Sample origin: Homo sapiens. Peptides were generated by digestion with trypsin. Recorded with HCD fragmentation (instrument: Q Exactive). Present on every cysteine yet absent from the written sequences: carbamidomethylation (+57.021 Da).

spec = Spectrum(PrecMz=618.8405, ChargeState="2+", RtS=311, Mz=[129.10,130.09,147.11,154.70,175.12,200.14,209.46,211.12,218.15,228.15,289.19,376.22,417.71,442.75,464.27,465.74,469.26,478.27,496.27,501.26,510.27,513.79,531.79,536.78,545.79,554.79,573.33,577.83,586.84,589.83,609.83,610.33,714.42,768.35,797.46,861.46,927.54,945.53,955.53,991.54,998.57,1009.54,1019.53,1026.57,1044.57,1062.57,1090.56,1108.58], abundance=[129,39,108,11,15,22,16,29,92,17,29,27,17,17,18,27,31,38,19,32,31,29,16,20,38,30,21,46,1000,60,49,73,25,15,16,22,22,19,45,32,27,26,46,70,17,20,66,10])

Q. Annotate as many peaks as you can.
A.
m/z 147.11: y1
m/z 218.15: y2
m/z 289.19: y3
m/z 376.22: y4
m/z 768.35: y8
m/z 1009.54: y10
m/z 228.15: b2
m/z 714.42: b7
m/z 861.46: b8
m/z 1019.53: b10
m/z 510.27: b10²⁺
m/z 1090.56: b11
m/z 545.79: b11²⁺
m/z 129.10: y1-H2O
m/z 130.09: y1-NH3
m/z 200.14: y2-H2O
m/z 945.53: y10-CH4SO
m/z 496.27: y10-H2O²⁺
m/z 211.12: b2-NH3
m/z 797.46: b8-CH4SO
m/z 465.74: b9-H2O²⁺
m/z 955.53: b10-CH4SO
m/z 501.26: b10-H2O²⁺
m/z 1026.57: b11-CH4SO
m/z 536.78: b11-H2O²⁺
m/z 991.54: a10
m/z 1062.57: a11
m/z 586.84: precursor-CH4SO²⁺
m/z 609.83: precursor-H2O²⁺
m/z 610.33: precursor-NH3²⁺

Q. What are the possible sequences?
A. ARKLSSAM[Oxidation]SAAK
Estimated confidence: 99%

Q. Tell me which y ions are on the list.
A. y1, y2, y3, y4, y8 and y10.

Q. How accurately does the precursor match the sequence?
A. theoretical_mz=618.8401; error=+0.7 ppm.

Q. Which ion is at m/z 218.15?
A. mz=218.15; ion=y2; description=the last 2 residues (AK), charge 1+

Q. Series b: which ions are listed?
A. b2, b7, b8, b10 and b11.